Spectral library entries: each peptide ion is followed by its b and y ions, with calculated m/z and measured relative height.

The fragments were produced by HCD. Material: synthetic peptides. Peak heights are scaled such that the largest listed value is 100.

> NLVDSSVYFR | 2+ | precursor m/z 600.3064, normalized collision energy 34
175.119	36	y1
228.134	42	b2
322.187	3	y2
327.203	17	b3
485.251	8	y3
584.319	3	y4
671.351	10	y5
758.383	42	y6
873.410	100	y7
972.479	97	y8

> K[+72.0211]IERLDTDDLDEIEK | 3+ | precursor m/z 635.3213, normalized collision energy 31
147.113	68	y1
276.155	42	y2
300.179	35	b4^2
314.207	50	b2
373.700	5	y6^2
389.239	28	y3
414.235	42	b6^2
443.250	6	b3
464.759	4	b7^2
488.727	3	y8^2
518.282	26	y4
522.272	25	b8^2
539.251	1	y9^2
579.786	18	b9^2
599.351	13	b4
633.309	55	y5
636.328	91	b10^2
693.841	10	b11^2
712.435	5	b5
731.357	19	y12^2
746.393	30	y6
795.878	100	y13^2
827.462	33	b6
852.420	59	y14^2
861.420	34	y7
928.510	5	b7
976.447	32	y8
1043.537	14	b8
1077.495	17	y9
1158.564	38	b9
1192.522	8	y10
1271.648	1	b10
1305.606	2	y11
1386.675	3	b11
1515.717	14	b12

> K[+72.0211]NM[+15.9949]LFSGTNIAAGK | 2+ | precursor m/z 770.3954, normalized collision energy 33
147.113	31	y1
204.134	41	y2
275.171	44	y3
315.166	94	b2
346.208	76	y4
459.293	15	y5
462.202	93	b3
573.336	11	y6
575.286	27	b4
633.313	4	b11^2
674.383	11	y7
722.354	6	b5
731.405	33	y8
809.386	4	b6
818.437	97	y9
965.505	100	y10
1078.589	56	y11
1081.498	6	b9
1225.625	18	y12
1339.667	9	y13

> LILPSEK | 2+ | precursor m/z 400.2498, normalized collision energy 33
147.113	43	y1
227.175	35	b2
230.624	5	y4^2
276.155	16	y2
363.187	31	y3
460.240	100	y4
573.324	49	y5
686.408	8	y6

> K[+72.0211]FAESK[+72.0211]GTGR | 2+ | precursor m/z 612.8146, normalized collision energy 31
175.119	20	y1
232.140	6	y2
295.666	1	y5^2
318.155	1	b5^2
333.188	5	y3
348.192	32	b2
390.210	15	y4
403.704	1	y7^2
419.229	23	b3
439.222	1	y8^2
446.724	1	b7^2
512.757	2	y9^2
548.271	13	b4
590.326	9	y5
635.304	1	b5
677.358	28	y6
806.400	36	y7
835.420	1	b6
877.437	100	y8
892.441	1	b7
1024.506	28	y9
1050.510	1	b9

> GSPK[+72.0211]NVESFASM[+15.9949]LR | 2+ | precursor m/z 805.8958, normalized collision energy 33
145.061	3	b2
175.119	35	y1
242.114	3	b3
288.203	9	y2
435.238	4	y3
442.230	14	b4
522.270	20	y4
556.273	5	b5
593.308	22	y5
655.341	6	b6
733.869	83	y12^2
740.376	20	y6
784.384	4	b7
827.408	56	y7
956.451	100	y8
1055.519	46	y9
1169.562	98	y10
1369.678	17	y11

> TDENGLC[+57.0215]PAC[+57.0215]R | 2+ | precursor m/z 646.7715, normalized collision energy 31
175.119	100	y1
217.082	52	b2
332.139	11	y5^2
335.150	4	y2
346.124	10	b3
406.187	5	y3
460.167	2	b4
474.213	11	y8^2
503.239	98	y4
517.189	6	b5
663.270	70	y5
776.354	21	y6
833.376	43	y7
947.419	22	y8
958.393	2	b9
1076.461	12	y9
1191.488	1	y10

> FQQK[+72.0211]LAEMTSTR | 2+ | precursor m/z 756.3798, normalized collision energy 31
175.119	25	y1
276.134	77	b2
362.668	1	y6^2
363.199	17	y3
404.193	28	b3
464.246	19	y4
554.787	2	y9^2
595.287	33	y5
604.309	22	b4
618.816	4	y10^2
669.324	1	b11^2
682.846	1	y11^2
717.393	5	b5
724.329	40	y6
788.430	1	b6
795.367	100	y7
908.451	99	y8
1048.513	1	b8
1108.567	51	y9
1236.625	58	y10
1364.684	1	y11

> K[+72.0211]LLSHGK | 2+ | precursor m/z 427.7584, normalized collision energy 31
147.113	6	y1
204.134	27	y2
314.207	24	b2
326.195	3	b5^2
327.700	1	y6^2
341.193	25	y3
354.706	1	b6^2
427.292	17	b3
428.225	100	y4
514.324	1	b4
541.309	100	y5
651.382	2	b5
654.393	43	y6
708.404	2	b6

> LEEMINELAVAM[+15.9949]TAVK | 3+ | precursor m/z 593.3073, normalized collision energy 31
147.113	100	y1
243.134	69	b2
246.181	20	y2
317.218	9	y3
318.673	2	y6^2
368.207	19	y7^2
372.177	70	b3
418.266	9	y4
460.268	2	y9^2
503.217	35	b4
524.789	7	y10^2
565.301	35	y5
616.301	25	b5
636.339	93	y6
730.344	27	b6
735.407	81	y7
768.394	1	y14^2
806.444	87	y8
859.387	51	b7
919.528	12	y9
972.471	3	b8
1043.508	4	b9
1048.571	6	y10
1162.614	1	y11

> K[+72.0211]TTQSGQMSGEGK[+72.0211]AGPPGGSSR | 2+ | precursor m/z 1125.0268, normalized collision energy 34
175.119	15	y1
262.151	10	y2
302.171	37	b2
403.219	12	b3
406.204	12	y4
463.226	10	y5
560.279	27	y6
618.309	6	b5
657.331	89	y7
675.331	14	b6
714.353	100	y8
785.390	68	y9
985.506	13	y10
1042.528	48	y11
1171.570	13	y12
1228.592	32	y13
1315.624	61	y14
1446.664	37	y15
1574.723	8	y16
1631.744	26	y17
1718.776	27	y18
1947.882	8	y20